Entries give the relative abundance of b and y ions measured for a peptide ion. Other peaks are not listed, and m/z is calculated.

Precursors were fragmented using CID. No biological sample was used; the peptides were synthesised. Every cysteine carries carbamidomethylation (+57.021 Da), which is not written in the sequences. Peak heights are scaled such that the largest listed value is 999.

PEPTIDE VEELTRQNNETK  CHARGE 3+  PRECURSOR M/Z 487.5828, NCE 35
229.1183,160 = b2
248.1605,30 = y2
358.1609,30 = b3
364.7005,20 = b6(2+)
445.2279,20 = y7(2+)
471.2449,10 = b4
495.7518,80 = y8(2+)
552.2938,150 = y9(2+)
607.2940,50 = b10(2+)
616.8151,999 = y10(2+)
681.3364,380 = y11(2+)
733.3475,30 = y6

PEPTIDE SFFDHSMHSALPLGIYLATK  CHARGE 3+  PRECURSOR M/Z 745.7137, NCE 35
248.1605,10 = y2
319.1976,10 = y3
488.2973,340 = y9(2+)
495.2003,60 = b8(2+)
538.7164,60 = b9(2+)
544.8394,20 = y10(2+)
574.2349,430 = b10(2+)
595.3450,40 = y5
630.7770,999 = b11(2+)
634.2620,20 = b5
679.3033,100 = b12(2+)
692.4034,30 = y13(2+)
708.4291,50 = y6
721.2940,20 = b6
735.8453,60 = b13(2+)
764.3561,40 = b14(2+)
765.4505,220 = y7
801.4396,30 = y15(2+)
820.8981,30 = b15(2+)
852.3345,20 = b7
869.9691,30 = y16(2+)
878.5346,80 = y8
902.4298,20 = b16(2+)
927.4825,30 = y17(2+)
958.9718,20 = b17(2+)
975.5873,829 = y9
989.3934,20 = b8
994.4904,40 = b18(2+)
1001.0168,90 = y18(2+)
1045.0142,10 = b19(2+)
1088.6714,80 = y10
1147.4625,40 = b10
1159.7085,30 = y11
1246.7406,30 = y12
1260.5466,150 = b11

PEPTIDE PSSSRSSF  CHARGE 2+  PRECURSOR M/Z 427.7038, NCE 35
166.0863,230 = y1
185.0921,350 = b2
253.1183,40 = y2
258.1323,10 = b5(2+)
272.1241,30 = b3
301.6483,30 = b6(2+)
335.6614,130 = y6(2+)
340.1503,40 = y3
345.1643,160 = b7(2+)
359.1561,20 = b4
379.1774,30 = y7(2+)
496.2514,60 = y4
515.2573,80 = b5
583.2834,180 = y5
602.2892,50 = b6
670.3155,999 = y6
689.3213,190 = b7
757.3475,250 = y7

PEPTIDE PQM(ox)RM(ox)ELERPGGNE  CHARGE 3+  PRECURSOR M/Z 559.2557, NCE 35
226.1186,214 = b2
403.1702,214 = b6(2+)
459.7122,143 = b7(2+)
473.1991,214 = y5
500.7383,143 = y9(2+)
524.2335,214 = b8(2+)
529.2551,214 = b4
602.2841,285 = b9(2+)
629.3002,143 = y6
652.3066,143 = y11(2+)
676.2905,143 = b5
707.8319,143 = b12(2+)
725.8243,999 = y12(2+)
758.3428,642 = y7
764.8534,856 = b13(2+)
789.8536,571 = y13(2+)
871.4268,143 = y8

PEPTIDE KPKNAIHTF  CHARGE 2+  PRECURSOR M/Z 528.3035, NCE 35
166.0863,40 = y1
226.1550,180 = b2
267.1339,230 = y2
351.6821,20 = y6(2+)
354.2500,30 = b3
395.2401,450 = b7(2+)
404.1928,190 = y3
415.7296,60 = y7(2+)
445.7640,999 = b8(2+)
464.2560,220 = y8(2+)
468.2929,30 = b4
517.2769,30 = y4
539.3300,30 = b5
588.3140,40 = y5
652.4141,230 = b6
702.3569,50 = y6
789.4730,340 = b7
830.4519,160 = y7
927.5047,220 = y8

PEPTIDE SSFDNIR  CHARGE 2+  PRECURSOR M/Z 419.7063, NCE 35
175.1190,370 = y1
288.2030,60 = y2
322.1397,20 = b3
332.6743,539 = y5(2+)
376.1903,60 = y6(2+)
402.2459,150 = y3
437.1667,50 = b4
517.2729,360 = y4
551.2096,20 = b5
664.3413,999 = y5
751.3734,20 = y6

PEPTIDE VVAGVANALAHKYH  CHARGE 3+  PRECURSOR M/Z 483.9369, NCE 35
199.1441,130 = b2
270.1812,20 = b3
327.2027,10 = b4
426.2711,20 = b5
477.2512,20 = y8(2+)
512.7698,90 = y9(2+)
562.3040,30 = y10(2+)
590.8147,160 = y11(2+)
626.3333,999 = y12(2+)
675.8675,60 = y13(2+)

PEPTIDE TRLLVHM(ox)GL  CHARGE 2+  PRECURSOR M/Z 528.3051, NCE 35
258.1561,43 = b2
336.1588,391 = y3
360.7294,825 = b6(2+)
434.2471,999 = b7(2+)
462.7578,608 = b8(2+)
473.2177,652 = y4
484.3242,304 = b4
572.2861,174 = y5
583.3926,999 = b5
720.4515,956 = b6
798.4542,87 = y7

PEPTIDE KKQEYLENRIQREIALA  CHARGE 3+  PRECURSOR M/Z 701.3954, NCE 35
257.1972,20 = b2
514.2984,10 = b4
517.2693,20 = b8(2+)
592.3489,220 = y10(2+)
595.3198,20 = b9(2+)
656.8702,50 = y11(2+)
672.4039,160 = y6
677.3617,20 = b5
713.4122,50 = y12(2+)
794.9439,120 = y13(2+)
858.4630,10 = b13(2+)
859.4652,330 = y14(2+)
913.5466,20 = y8
915.0051,240 = b14(2+)
919.4883,70 = b7
923.4945,999 = y15(2+)
950.5236,40 = b15(2+)
987.5420,579 = y16(2+)
1007.0656,10 = b16(2+)
1033.5312,20 = b8

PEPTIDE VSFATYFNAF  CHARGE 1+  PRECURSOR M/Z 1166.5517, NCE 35
498.2347,10 = y4
661.2980,80 = y5
669.3243,90 = b6
762.3457,60 = y6
816.3926,110 = b7
833.3828,40 = y7
930.4356,230 = b8
980.4512,80 = y8
1001.4727,999 = b9